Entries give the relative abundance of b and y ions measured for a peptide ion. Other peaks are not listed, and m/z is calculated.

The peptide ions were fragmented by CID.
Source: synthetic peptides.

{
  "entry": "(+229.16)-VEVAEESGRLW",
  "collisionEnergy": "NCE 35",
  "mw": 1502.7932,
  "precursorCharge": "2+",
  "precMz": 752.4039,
  "ms2": [[318.181, 40, "y2"], [329.239, 200, "b1"], [458.281, 470, "b2"], [474.282, 30, "y3"], [531.304, 60, "y4"], [557.350, 270, "b3"], [588.288, 10, "y10^2"], [593.817, 999, "b9^2"], [618.336, 509, "y5"], [628.387, 330, "b4"], [650.359, 589, "b10^2"], [747.378, 40, "y6"], [757.429, 150, "b5"], [876.421, 100, "y7"], [886.472, 470, "b6"], [947.458, 290, "y8"], [973.504, 70, "b7"], [1030.525, 60, "b8"], [1046.526, 270, "y9"], [1175.569, 280, "y10"], [1186.627, 20, "b9"], [1299.711, 10, "b10"]]
}

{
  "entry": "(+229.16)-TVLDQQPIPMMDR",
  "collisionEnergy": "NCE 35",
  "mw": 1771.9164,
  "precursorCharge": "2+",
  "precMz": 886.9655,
  "ms2": [[290.146, 10, "y2"], [331.218, 210, "b1"], [421.186, 30, "y3"], [430.286, 370, "b2"], [543.370, 310, "b3"], [552.227, 20, "y4"], [615.784, 30, "y10^2"], [649.280, 999, "y5"], [658.397, 110, "b4"], [672.326, 130, "y11^2"], [762.364, 60, "y6"], [786.456, 30, "b5"], [859.416, 609, "y7"], [914.514, 649, "b6"], [1011.567, 250, "b7"], [1124.651, 789, "b8"], [1230.561, 240, "y10"], [1343.645, 330, "y11"], [1352.745, 30, "b10"], [1442.713, 120, "y12"], [1483.785, 20, "b11"], [1598.812, 200, "b12"]]
}

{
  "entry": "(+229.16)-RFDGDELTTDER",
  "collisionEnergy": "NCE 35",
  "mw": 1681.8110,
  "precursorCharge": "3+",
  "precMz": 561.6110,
  "ms2": [[175.119, 20, "y1"], [304.162, 270, "y2"], [324.687, 90, "b3^2"], [410.711, 170, "b5^2"], [475.232, 50, "b6^2"], [531.775, 30, "b7^2"], [582.298, 20, "b8^2"], [621.284, 20, "y5"], [632.822, 10, "b9^2"], [648.367, 20, "b3"], [690.336, 999, "b10^2"], [734.368, 10, "y6"], [754.857, 40, "b11^2"], [820.415, 10, "b5"], [863.411, 40, "y7"], [1035.459, 20, "y9"]]
}

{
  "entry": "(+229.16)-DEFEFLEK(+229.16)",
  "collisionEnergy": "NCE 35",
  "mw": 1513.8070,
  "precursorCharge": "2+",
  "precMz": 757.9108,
  "ms2": [[345.197, 500, "b1"], [376.276, 829, "y1"], [474.240, 609, "b2"], [505.318, 450, "y2"], [618.402, 470, "y3"], [621.308, 519, "b3"], [750.351, 809, "b4"], [765.471, 639, "y4"], [894.513, 470, "y5"], [897.419, 579, "b5"], [1010.503, 659, "b6"], [1041.582, 889, "y6"], [1139.546, 999, "b7"], [1170.624, 490, "y7"]]
}

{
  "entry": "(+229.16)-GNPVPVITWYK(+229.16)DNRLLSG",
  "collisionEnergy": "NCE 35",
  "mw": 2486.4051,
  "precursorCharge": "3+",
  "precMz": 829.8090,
  "ms2": [[273.174, 10, "y5^2"], [287.192, 30, "b1"], [401.235, 140, "b2"], [498.287, 70, "b3"], [545.341, 20, "y5"], [566.338, 40, "y8^2"], [597.356, 250, "b4"], [647.869, 50, "y9^2"], [659.383, 549, "y6"], [694.409, 60, "b5"], [740.909, 60, "y10^2"], [774.410, 90, "y7"], [791.433, 70, "y11^2"], [793.477, 120, "b6"], [847.975, 20, "y12^2"], [857.508, 70, "b11^2"], [906.561, 90, "b7"], [915.022, 999, "b12^2"], [946.036, 280, "y14^2"], [972.043, 40, "b13^2"], [995.570, 20, "y15^2"], [1007.609, 50, "b8"], [1044.096, 230, "y16^2"], [1050.094, 10, "b14^2"], [1101.118, 20, "y17^2"], [1106.636, 10, "b15^2"], [1131.668, 60, "y8"], [1193.688, 10, "b9"], [1294.732, 50, "y9"], [1356.751, 10, "b10"], [1480.811, 30, "y10"], [1581.859, 30, "y11"], [1891.064, 30, "y14"]]
}

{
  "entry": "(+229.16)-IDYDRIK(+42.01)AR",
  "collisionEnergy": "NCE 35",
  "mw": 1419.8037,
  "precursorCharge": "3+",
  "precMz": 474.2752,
  "ms2": [[175.119, 50, "y1"], [246.156, 30, "y2"], [265.176, 10, "y4^2"], [343.254, 879, "b1"], [400.741, 30, "y6^2"], [416.262, 140, "y3"], [446.740, 140, "b5^2"], [458.281, 749, "b2"], [482.272, 999, "y7^2"], [503.282, 10, "b6^2"], [529.346, 140, "y4"], [539.786, 40, "y8^2"], [588.335, 170, "b7^2"], [621.345, 50, "b3"], [623.853, 210, "b8^2"], [736.371, 230, "b4"]]
}

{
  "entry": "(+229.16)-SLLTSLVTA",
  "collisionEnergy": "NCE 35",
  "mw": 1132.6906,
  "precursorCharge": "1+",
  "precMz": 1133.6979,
  "ms2": [[430.286, 60, "b2"], [543.370, 140, "b3"], [644.418, 150, "b4"], [731.450, 280, "b5"], [844.534, 599, "b6"], [943.603, 999, "b7"], [1044.650, 500, "b8"]]
}

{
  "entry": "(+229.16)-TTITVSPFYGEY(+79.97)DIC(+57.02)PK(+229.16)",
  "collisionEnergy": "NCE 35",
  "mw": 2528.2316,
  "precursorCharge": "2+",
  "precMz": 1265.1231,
  "ms2": [[376.276, 160, "y1"], [432.266, 200, "b2"], [473.328, 899, "y2"], [545.350, 350, "b3"], [633.359, 400, "y3"], [645.786, 40, "y8^2"], [646.397, 539, "b4"], [727.317, 519, "y9^2"], [745.466, 799, "b5"], [746.443, 989, "y4"], [800.851, 20, "y10^2"], [832.498, 999, "b6"], [849.378, 50, "y11^2"], [861.470, 130, "y5"], [929.551, 70, "b7"], [942.428, 20, "y13^2"], [1049.494, 50, "y15^2"], [1076.619, 260, "b8"], [1100.018, 30, "y16^2"], [1104.500, 190, "y6"], [1233.542, 460, "y7"], [1239.682, 430, "b9"], [1290.564, 460, "y8"], [1296.704, 60, "b10"], [1425.746, 150, "b11"], [1453.627, 210, "y9"], [1600.696, 440, "y10"], [1668.776, 80, "b12"], [1697.748, 709, "y11"], [1783.803, 300, "b13"], [1784.780, 779, "y12"], [1883.849, 100, "y13"], [1896.887, 180, "b14"], [1984.896, 180, "y14"]]
}

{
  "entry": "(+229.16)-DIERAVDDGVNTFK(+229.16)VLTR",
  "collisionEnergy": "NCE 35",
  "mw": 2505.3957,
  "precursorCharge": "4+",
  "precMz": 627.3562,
  "ms2": [[345.197, 200, "b1"], [372.216, 178, "b4^2"], [389.251, 44, "y3"], [407.735, 22, "b5^2"], [457.269, 89, "b6^2"], [458.281, 111, "b2"], [488.319, 44, "y4"], [496.826, 67, "y6^2"], [514.782, 644, "b7^2"], [547.350, 67, "y7^2"], [572.296, 821, "b8^2"], [587.324, 200, "b3"], [588.667, 111, "y14^3"], [600.807, 89, "b9^2"], [604.372, 222, "y8^2"], [640.700, 311, "y15^3"], [650.341, 155, "b10^2"], [653.906, 44, "y9^2"], [673.702, 244, "b14^3"], [682.417, 777, "y10^2"], [706.725, 289, "b15^3"], [707.362, 289, "b11^2"], [721.409, 843, "y17^3"], [739.930, 999, "y11^2"], [744.419, 289, "b16^3"], [757.886, 67, "b12^2"], [778.102, 511, "b17^3"], [797.444, 488, "y12^2"], [831.420, 22, "b13^2"], [845.577, 44, "y5"], [846.978, 89, "y13^2"], [882.496, 222, "y14^2"], [992.645, 22, "y6"], [1207.736, 67, "y8"]]
}

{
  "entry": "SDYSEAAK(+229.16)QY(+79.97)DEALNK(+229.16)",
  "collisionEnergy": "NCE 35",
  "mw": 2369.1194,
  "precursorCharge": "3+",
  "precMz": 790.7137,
  "ms2": [[337.724, 10, "y4^2"], [366.130, 30, "b3"], [376.276, 310, "y1"], [402.245, 10, "y5^2"], [453.162, 20, "b4"], [490.319, 999, "y2"], [541.272, 130, "b8^2"], [581.273, 20, "y7^2"], [582.204, 60, "b5"], [603.403, 689, "y3"], [605.301, 180, "b9^2"], [645.302, 150, "y8^2"], [653.241, 100, "b6"], [674.440, 360, "y4"], [724.278, 180, "b7"], [726.816, 579, "b10^2"], [803.482, 170, "y5"], [823.931, 490, "y9^2"], [848.851, 370, "b12^2"], [859.450, 400, "y10^2"], [884.369, 789, "b13^2"], [894.969, 230, "y11^2"], [918.509, 400, "y6"], [940.911, 849, "b14^2"], [959.490, 70, "y12^2"], [997.933, 140, "b15^2"], [1003.006, 110, "y13^2"], [1081.536, 220, "b8"], [1084.537, 20, "y14^2"], [1142.051, 20, "y15^2"], [1161.539, 180, "y7"], [1209.595, 40, "b9"], [1289.598, 50, "y8"], [1452.625, 20, "b10"]]
}